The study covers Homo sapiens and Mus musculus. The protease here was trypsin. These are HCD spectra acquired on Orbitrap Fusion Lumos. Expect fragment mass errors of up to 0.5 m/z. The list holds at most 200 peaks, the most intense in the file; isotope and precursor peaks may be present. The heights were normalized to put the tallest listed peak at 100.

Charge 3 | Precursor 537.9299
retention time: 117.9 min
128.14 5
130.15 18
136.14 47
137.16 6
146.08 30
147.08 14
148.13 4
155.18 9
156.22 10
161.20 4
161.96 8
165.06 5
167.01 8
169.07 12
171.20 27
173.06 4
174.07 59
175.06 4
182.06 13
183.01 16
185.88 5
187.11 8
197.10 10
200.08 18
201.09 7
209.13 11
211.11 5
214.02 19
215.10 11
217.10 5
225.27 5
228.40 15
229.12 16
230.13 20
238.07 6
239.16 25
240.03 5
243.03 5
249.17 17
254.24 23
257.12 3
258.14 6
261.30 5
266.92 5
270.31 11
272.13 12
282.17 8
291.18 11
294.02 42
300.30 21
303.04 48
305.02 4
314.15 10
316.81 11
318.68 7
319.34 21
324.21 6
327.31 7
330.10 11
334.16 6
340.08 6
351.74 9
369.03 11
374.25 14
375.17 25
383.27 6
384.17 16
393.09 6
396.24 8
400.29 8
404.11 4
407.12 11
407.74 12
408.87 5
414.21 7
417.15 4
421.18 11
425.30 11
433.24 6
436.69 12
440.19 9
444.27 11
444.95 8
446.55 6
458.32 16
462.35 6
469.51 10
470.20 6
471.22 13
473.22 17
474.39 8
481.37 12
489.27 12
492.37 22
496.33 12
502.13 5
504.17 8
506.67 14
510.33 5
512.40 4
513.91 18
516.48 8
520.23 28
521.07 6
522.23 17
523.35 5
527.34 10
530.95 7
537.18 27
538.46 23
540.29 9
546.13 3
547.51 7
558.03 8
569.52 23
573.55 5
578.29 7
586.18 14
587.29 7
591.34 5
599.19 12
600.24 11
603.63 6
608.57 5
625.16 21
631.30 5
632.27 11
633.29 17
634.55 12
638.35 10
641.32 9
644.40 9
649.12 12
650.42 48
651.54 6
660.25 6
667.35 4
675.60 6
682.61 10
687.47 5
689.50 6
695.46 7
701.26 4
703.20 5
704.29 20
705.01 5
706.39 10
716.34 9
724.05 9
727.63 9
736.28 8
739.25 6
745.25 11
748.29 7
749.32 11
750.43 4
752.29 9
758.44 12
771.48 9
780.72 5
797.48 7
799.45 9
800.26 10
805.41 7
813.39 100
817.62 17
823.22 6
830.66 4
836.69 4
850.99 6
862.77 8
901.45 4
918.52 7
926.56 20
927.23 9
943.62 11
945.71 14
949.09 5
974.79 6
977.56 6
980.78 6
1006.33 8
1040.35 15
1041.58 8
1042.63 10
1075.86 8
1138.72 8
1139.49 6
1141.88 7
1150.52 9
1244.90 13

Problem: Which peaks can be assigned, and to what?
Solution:
y2 +M(ox)K	294.02
y4 +EV	522.23
y5 +Q	650.42
y6 +Y	813.39
y6 2+	407.12
y7 +L	926.56
b1 +(ac)-M	174.07
b2 +E	303.04
b3 +A	374.25
b4 +V	473.22
b7 +VNL	799.45
a1	146.08
Imm-Y	136.14
b4 isotope	474.39
y4 isotope	523.35
y5 isotope	651.54

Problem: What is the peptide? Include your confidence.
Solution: (ac)-MEAVVNLYQEVM(ox)K (confidence 0.99)

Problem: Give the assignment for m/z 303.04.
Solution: What appears at m/z 303.04 is b2, namely the first 2 residues (ME), charge 1+.